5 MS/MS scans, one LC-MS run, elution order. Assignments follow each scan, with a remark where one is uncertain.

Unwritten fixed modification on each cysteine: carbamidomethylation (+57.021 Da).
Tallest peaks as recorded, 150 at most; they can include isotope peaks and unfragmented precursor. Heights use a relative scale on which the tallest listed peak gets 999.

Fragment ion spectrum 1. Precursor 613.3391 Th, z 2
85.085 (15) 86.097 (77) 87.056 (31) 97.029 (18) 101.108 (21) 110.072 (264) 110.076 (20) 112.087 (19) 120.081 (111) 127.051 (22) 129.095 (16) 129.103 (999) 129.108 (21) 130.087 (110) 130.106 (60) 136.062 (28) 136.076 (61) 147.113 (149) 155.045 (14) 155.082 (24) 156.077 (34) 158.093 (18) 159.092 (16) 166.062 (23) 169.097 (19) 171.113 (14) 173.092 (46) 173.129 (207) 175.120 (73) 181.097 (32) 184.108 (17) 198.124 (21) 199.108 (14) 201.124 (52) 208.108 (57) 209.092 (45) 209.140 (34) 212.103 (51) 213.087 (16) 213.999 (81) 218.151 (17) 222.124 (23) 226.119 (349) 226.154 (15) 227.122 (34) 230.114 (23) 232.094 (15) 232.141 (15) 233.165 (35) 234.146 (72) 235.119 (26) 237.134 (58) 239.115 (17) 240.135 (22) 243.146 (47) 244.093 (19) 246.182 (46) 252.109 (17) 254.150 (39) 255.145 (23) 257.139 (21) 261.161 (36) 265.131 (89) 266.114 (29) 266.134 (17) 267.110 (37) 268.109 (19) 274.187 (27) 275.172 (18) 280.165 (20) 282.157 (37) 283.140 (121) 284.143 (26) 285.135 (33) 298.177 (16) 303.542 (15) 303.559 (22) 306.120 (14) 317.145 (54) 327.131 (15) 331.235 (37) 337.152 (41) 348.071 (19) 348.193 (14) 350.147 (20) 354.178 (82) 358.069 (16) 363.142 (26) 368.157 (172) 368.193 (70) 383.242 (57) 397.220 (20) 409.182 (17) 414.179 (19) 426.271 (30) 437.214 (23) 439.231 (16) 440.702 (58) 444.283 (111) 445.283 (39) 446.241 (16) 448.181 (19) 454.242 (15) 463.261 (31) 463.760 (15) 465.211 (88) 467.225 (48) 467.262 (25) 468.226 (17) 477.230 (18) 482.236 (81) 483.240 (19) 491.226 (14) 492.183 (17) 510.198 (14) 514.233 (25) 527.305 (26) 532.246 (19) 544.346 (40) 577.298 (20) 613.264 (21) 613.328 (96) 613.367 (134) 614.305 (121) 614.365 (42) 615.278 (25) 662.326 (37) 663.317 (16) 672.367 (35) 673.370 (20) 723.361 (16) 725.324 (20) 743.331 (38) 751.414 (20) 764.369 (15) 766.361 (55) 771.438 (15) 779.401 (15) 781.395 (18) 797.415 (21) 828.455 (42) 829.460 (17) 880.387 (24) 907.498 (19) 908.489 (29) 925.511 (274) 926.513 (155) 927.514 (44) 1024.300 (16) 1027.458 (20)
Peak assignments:
m/z 147.113: y1
m/z 246.182: y2
m/z 444.283: y4
m/z 672.367: y6
m/z 771.438: y7
m/z 828.455: y8
m/z 925.511: y9
m/z 463.261: y9++
m/z 527.305: y10++
m/z 397.220: b4
m/z 454.242: b5
m/z 781.395: b8
m/z 129.103: y1-H2O
m/z 130.087: y1-NH3
m/z 426.271: y4-H2O
m/z 907.498: y9-H2O
m/z 908.489: y9-NH3
m/z 155.045: b2-NH3
m/z 282.157: b3-H2O
m/z 283.140: b3-NH3
m/z 437.214: b5-NH3
m/z 764.369: b8-NH3
m/z 87.056: N immonium
m/z 101.108: K immonium
m/z 130.106: y1-H2O 13C
m/z 284.143: b3-NH3 13C
m/z 445.283: y4 13C
m/z 463.760: y9++ 13C
m/z 673.370: y6 13C
m/z 829.460: y8 13C
m/z 926.513: y9 13C
m/z 927.514: y9 13C2
Proposed peptides: {"GNKPGVNNPTVK with an M+1 precursor": 0.99}

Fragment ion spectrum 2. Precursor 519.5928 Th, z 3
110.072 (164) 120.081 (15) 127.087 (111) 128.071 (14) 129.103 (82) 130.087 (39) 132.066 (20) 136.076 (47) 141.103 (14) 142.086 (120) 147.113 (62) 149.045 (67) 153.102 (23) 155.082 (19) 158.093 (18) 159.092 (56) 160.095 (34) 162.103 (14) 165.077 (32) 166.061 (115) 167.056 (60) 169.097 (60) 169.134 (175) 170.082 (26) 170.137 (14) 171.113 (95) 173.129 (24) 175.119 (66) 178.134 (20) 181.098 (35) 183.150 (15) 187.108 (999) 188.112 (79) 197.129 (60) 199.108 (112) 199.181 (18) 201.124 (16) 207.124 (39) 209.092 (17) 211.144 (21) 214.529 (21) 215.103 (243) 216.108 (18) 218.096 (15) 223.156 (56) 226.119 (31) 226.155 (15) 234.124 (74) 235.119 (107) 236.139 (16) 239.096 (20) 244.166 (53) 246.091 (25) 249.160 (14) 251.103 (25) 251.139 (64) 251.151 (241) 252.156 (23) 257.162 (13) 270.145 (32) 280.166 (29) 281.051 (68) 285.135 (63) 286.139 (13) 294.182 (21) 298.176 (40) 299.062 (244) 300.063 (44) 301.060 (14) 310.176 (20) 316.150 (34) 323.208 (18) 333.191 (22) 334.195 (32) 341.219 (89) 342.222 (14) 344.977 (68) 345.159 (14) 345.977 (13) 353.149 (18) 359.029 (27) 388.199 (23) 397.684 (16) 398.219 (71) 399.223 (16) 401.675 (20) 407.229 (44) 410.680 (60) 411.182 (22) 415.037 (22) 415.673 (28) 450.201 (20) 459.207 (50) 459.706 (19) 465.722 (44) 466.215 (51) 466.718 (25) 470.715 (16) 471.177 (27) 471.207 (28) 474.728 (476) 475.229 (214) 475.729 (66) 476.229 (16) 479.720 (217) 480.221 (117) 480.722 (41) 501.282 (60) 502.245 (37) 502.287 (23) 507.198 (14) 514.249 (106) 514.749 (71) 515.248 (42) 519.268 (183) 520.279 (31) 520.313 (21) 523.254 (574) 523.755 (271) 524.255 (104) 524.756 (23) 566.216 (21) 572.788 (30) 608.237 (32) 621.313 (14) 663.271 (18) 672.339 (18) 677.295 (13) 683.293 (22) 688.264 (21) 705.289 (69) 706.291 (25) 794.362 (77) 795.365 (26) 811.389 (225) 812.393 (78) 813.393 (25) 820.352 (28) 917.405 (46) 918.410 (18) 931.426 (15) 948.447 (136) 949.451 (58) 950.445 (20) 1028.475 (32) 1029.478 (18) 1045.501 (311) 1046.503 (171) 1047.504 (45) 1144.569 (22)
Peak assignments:
m/z 147.113: y1
m/z 244.166: y2
m/z 341.219: y3
m/z 171.113: y3++
m/z 811.389: y7
m/z 948.447: y8
m/z 474.728: y8++
m/z 1045.501: y9
m/z 523.254: y9++
m/z 1144.569: y10
m/z 572.788: y10++
m/z 621.313: y11++
m/z 215.103: b2
m/z 316.150: b3
m/z 129.103: y1-H2O
m/z 130.087: y1-NH3
m/z 226.155: y2-H2O
m/z 323.208: y3-H2O
m/z 794.362: y7-NH3
m/z 397.684: y7-NH3++
m/z 931.426: y8-NH3
m/z 466.215: y8-NH3++
m/z 1028.475: y9-NH3
m/z 187.108: a2
m/z 169.134: internal-PV-CO
m/z 173.129: internal-VT-CO
m/z 181.098: internal-TP-H2O
m/z 197.129: internal-PV
m/z 199.108: internal-TP
m/z 201.124: internal-VT
m/z 207.124: internal-PH-CO
m/z 235.119: internal-PH
m/z 280.166: internal-VTP-H2O
m/z 294.182: internal-PVP
m/z 298.176: internal-VTP
m/z 471.177: internal-N[Ammonia-loss]GCR
m/z 705.289: internal-PHN[Ammonia-loss]GCR
m/z 110.072: H immonium
m/z 170.137: internal-PV-CO 13C
m/z 188.112: a2 13C
m/z 216.108: b2 13C
m/z 342.222: y3 13C
m/z 466.718: y8-NH3++ 13C
m/z 475.229: y8++ 13C
m/z 475.729: y8++ 13C2
m/z 476.229: y8++ 13C3
m/z 523.755: y9++ 13C
m/z 524.255: y9++ 13C2
m/z 524.756: y9++ 13C3
m/z 706.291: internal-PHN[Ammonia-loss]GCR 13C
m/z 795.365: y7-NH3 13C
m/z 812.393: y7 13C
m/z 813.393: y7 13C2
m/z 949.451: y8 13C
m/z 1029.478: y9-NH3 13C
m/z 1046.503: y9 13C
m/z 1047.504: y9 13C2
Proposed peptides: {"DVTPVPHN[Ammonia-loss]GCRPPK": 0.70}

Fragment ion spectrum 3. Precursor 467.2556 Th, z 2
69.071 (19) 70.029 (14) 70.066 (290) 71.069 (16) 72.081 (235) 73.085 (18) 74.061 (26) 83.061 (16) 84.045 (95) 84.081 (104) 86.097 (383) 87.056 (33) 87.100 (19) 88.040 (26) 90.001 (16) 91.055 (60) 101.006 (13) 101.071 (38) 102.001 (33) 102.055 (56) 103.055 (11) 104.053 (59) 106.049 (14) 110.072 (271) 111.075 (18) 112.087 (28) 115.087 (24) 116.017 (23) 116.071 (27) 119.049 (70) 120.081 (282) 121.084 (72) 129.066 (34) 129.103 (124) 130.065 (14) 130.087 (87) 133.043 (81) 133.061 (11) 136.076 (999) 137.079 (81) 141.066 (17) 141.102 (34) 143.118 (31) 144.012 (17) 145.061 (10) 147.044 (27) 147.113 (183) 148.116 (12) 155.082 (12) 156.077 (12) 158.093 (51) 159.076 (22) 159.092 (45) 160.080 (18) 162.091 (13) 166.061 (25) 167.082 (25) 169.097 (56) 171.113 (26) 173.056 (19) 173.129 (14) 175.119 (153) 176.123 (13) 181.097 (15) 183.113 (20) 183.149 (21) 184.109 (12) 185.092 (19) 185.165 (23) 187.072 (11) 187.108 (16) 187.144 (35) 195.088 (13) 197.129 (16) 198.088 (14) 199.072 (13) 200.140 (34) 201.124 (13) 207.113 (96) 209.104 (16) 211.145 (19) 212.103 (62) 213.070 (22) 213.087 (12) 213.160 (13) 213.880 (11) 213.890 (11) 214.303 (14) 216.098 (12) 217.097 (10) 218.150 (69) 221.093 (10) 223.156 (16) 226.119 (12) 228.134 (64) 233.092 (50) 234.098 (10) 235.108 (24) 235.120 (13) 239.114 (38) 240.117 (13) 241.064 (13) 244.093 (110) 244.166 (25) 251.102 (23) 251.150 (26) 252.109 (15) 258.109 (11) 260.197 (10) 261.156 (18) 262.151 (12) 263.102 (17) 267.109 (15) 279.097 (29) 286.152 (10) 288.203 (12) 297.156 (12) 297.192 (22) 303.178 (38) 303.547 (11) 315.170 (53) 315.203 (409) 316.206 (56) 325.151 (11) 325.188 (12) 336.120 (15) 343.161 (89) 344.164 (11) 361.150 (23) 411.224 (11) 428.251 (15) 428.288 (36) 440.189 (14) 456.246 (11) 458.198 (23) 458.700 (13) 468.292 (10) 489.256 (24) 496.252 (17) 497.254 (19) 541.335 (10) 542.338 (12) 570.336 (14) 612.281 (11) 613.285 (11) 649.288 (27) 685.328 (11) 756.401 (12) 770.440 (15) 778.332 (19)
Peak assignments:
m/z 147.113: y1
m/z 218.150: y2
m/z 315.203: y3
m/z 428.288: y4
m/z 770.440: y8
m/z 279.097: b2
m/z 336.120: b3
m/z 129.103: y1-H2O
m/z 130.087: y1-NH3
m/z 200.140: y2-H2O
m/z 201.124: y2-NH3
m/z 297.192: y3-H2O
m/z 251.102: a2
m/z 101.071: internal-GA-CO
m/z 129.066: internal-GA
m/z 141.102: internal-PA-CO
m/z 143.118: internal-AV-CO
m/z 145.061: internal-N[Deamidated]G-CO
m/z 169.097: internal-PA
m/z 171.113: internal-AV
m/z 173.056: internal-N[Deamidated]G
m/z 183.149: internal-IP-CO
m/z 185.165: internal-VI-CO
m/z 211.145: internal-IP
m/z 213.160: internal-VI
m/z 228.134: internal-GAV
m/z 244.093: internal-N[Deamidated]GA
m/z 343.161: internal-N[Deamidated]GAV
m/z 70.066: P immonium
m/z 72.081: V immonium
m/z 84.081: K-NH3 immonium
m/z 86.097: L/I immonium
m/z 136.076: Y immonium
m/z 71.069: P immonium 13C
m/z 73.085: V immonium 13C
m/z 87.100: L/I immonium 13C
m/z 137.079: Y immonium 13C
m/z 148.116: y1 13C
m/z 316.206: y3 13C
m/z 344.164: internal-N[Deamidated]GAV 13C
Proposed peptides: {"YN[Deamidated]GAVIPAK": 0.99}

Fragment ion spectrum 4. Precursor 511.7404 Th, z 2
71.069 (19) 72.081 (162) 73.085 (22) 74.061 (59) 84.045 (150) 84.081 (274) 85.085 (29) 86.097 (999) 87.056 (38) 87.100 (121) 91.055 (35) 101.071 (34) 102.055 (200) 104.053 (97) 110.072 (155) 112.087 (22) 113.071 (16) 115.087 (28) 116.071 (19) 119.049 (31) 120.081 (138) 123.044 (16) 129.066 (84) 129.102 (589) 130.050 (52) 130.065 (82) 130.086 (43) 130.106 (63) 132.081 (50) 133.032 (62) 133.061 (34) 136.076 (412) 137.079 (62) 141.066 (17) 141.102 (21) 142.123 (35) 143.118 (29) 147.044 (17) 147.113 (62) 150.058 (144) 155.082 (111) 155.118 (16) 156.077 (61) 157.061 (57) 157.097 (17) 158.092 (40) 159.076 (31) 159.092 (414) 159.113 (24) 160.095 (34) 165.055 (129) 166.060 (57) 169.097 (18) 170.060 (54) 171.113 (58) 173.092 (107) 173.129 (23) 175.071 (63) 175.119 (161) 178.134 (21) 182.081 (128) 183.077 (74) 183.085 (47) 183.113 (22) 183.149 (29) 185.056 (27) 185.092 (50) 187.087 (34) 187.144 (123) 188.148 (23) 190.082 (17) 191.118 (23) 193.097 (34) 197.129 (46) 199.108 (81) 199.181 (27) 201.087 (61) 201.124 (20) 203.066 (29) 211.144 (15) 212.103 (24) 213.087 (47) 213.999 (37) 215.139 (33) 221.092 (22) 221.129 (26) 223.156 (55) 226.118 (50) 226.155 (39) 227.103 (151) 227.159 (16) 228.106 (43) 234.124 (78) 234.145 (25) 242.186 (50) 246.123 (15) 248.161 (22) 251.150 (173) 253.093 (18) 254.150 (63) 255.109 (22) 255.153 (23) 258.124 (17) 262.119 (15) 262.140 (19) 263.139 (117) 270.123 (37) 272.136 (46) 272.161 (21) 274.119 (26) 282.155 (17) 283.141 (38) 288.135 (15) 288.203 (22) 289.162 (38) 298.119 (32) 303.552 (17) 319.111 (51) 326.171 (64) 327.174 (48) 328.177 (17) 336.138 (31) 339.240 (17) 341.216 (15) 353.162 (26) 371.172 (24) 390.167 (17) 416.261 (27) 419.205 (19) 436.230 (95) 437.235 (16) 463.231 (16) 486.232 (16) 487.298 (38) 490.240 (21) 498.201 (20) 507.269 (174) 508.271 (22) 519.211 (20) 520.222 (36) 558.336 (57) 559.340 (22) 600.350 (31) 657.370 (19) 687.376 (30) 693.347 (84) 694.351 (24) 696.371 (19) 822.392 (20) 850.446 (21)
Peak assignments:
m/z 175.119: y1
m/z 289.162: y2
m/z 436.230: y3
m/z 507.269: y4
m/z 693.347: y5
m/z 822.392: y6
m/z 201.087: b2
m/z 158.092: y1-NH3
m/z 272.136: y2-NH3
m/z 419.205: y3-NH3
m/z 490.240: y4-NH3
m/z 183.077: b2-H2O
m/z 498.201: b4-H2O
m/z 102.055: a1
m/z 173.092: a2
m/z 84.045: E-H2O immonium
m/z 87.056: N immonium
m/z 112.087: R-NH3 immonium
m/z 120.081: F immonium
m/z 159.092: W immonium
m/z 160.095: W immonium 13C
m/z 437.235: y3 13C
m/z 508.271: y4 13C
m/z 694.351: y5 13C
Proposed peptides: {"EAEWAFNR": 0.90}

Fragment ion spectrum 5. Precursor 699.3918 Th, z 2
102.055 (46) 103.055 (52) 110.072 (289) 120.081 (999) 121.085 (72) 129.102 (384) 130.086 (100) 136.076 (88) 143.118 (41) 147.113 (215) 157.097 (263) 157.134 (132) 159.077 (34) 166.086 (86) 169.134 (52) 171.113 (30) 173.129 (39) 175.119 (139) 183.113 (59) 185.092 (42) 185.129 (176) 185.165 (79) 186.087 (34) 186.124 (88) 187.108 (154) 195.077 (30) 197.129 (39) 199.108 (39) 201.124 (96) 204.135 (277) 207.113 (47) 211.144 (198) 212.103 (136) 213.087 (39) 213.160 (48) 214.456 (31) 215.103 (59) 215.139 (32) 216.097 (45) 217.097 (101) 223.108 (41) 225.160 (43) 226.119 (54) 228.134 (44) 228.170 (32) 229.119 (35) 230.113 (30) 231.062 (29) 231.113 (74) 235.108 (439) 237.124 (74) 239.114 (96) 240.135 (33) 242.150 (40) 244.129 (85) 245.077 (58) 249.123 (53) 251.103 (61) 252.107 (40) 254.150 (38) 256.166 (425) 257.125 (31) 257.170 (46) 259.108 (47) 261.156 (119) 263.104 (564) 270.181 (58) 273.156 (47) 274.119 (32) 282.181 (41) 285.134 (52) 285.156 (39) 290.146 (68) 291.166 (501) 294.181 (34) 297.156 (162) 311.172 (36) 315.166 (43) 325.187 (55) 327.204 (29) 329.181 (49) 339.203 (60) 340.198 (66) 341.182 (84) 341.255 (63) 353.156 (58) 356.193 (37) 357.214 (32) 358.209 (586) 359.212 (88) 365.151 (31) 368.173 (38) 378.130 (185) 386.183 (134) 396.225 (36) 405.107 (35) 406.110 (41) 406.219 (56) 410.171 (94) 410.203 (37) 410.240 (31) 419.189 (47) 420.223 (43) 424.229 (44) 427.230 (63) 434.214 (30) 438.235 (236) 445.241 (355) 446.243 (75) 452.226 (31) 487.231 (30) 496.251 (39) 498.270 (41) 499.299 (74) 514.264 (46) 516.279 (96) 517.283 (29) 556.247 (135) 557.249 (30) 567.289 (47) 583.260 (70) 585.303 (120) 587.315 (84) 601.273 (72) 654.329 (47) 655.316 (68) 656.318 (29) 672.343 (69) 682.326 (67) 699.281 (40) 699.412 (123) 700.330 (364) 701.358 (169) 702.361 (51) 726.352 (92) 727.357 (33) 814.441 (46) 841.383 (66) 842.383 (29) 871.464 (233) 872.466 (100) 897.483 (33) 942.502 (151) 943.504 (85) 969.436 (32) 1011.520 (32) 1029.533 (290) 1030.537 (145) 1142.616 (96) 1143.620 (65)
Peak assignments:
m/z 147.113: y1
m/z 261.156: y2
m/z 358.209: y3
m/z 445.241: y4
m/z 516.279: y5
m/z 587.315: y6
m/z 701.358: y7
m/z 814.441: y8
m/z 871.464: y9
m/z 942.502: y10
m/z 1029.533: y11
m/z 1142.616: y12
m/z 157.097: b2
m/z 256.166: b3
m/z 130.086: y1-NH3
m/z 244.129: y2-NH3
m/z 340.198: y3-H2O
m/z 341.182: y3-NH3
m/z 427.230: y4-H2O
m/z 498.270: y5-H2O
m/z 1011.520: y11-H2O
m/z 129.102: a2
m/z 228.170: a3
m/z 212.103: internal-AAS-H2O
m/z 216.097: internal-SAG
m/z 230.113: internal-AAS
m/z 242.150: internal-AGI
m/z 257.125: internal-NAA
m/z 270.181: internal-GVL
m/z 285.156: internal-GIN
m/z 329.181: internal-LSAG
m/z 356.193: internal-AGIN
m/z 357.214: internal-GVLS
m/z 257.170: b3 13C
m/z 359.212: y3 13C
m/z 446.243: y4 13C
m/z 517.283: y5 13C
m/z 702.361: y7 13C
m/z 872.466: y9 13C
m/z 943.504: y10 13C
m/z 1030.537: y11 13C
m/z 1143.620: y12 13C
Proposed peptides: {"VGVLSAGINAASPNK": 0.99}

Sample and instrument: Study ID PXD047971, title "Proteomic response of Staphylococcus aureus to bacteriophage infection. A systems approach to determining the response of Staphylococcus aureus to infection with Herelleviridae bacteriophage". Sample species: Staphylococcus aureus. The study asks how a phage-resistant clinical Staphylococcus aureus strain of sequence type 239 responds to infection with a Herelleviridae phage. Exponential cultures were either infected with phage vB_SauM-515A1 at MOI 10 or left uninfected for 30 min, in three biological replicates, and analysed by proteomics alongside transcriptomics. Sample details: strain: SA191REV (sequence type 239); material: cells; medium: LB. The protein sample was treated with trypsin for digestion. Mass spectrometer: Q Exactive HF.